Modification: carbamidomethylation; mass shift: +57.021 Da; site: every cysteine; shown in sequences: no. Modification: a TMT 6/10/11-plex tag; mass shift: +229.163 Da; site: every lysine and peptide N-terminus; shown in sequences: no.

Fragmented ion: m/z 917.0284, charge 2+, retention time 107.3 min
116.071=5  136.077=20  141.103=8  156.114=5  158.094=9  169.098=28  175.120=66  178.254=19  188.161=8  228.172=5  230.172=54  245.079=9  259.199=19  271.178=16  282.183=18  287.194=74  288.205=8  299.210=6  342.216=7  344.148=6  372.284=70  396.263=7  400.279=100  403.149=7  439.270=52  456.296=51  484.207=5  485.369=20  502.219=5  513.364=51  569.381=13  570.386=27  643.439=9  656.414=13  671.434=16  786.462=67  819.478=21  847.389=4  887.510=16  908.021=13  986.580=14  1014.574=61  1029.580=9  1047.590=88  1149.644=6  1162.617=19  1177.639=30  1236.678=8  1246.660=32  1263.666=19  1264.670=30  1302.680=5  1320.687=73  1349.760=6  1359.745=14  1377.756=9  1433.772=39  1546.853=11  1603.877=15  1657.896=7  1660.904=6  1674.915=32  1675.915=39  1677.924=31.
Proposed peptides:
  GLIGTDEVYSLPALR (0.99)
Modifications: only the fixed ones
Elemental formula: C80[13C]4H138N19[15N]O25
Explained intensity: 86%
Observed mass: 1832.042 Da
Residues the ladder does not order: E7-V8, P12-A13
Peak assignments: 136.077 -> imm Y; 141.103 -> internal-PA-CO; 158.094 -> y(1)-NH3; 169.098 -> internal-PA; 175.120 -> y(1); 230.172 -> cleaved tag; 245.079 -> internal-DE; 259.199 -> a(1); 271.178 -> y(2)-NH3; 282.183 -> internal-LPA; 287.194 -> b(1); 288.205 -> y(2); 342.216 -> y(3)-NH3; 344.148 -> internal-DEV; 372.284 -> a(2); 400.279 -> b(2); 403.149 -> internal-GTDE; 439.270 -> y(4)-NH3; 456.296 -> y(4); 485.369 -> a(3); 513.364 -> b(3); 569.381 -> y(5); 570.386 -> b(4); 643.439 -> a(5); 656.414 -> y(6); 671.434 -> b(5); 786.462 -> b(6); 819.478 -> y(7); 908.021 -> prec-H2O 2+; 986.580 -> a(8); 1014.574 -> b(8); 1029.580 -> y(9)-H2O; 1047.590 -> y(9); 1149.644 -> a(9); 1162.617 -> y(10); 1177.639 -> b(9); 1236.678 -> a(10); 1246.660 -> b(10)-H2O; 1263.666 -> y(11); 1264.670 -> b(10); 1302.680 -> y(12)-H2O; 1320.687 -> y(12); 1349.760 -> a(11); 1359.745 -> b(11)-H2O; 1377.756 -> b(11); 1433.772 -> y(13); 1546.853 -> y(14)

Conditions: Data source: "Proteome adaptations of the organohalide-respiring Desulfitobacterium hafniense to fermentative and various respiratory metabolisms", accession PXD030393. Species of origin: Desulfitobacterium hafniense DCB-2. Sample details: strain: DCB-2; material: cells; extract: OFF-Gel peptide fraction; fraction: 02. Cleaved with trypsin. Recorded with HCD fragmentation (instrument: Orbitrap Fusion Lumos).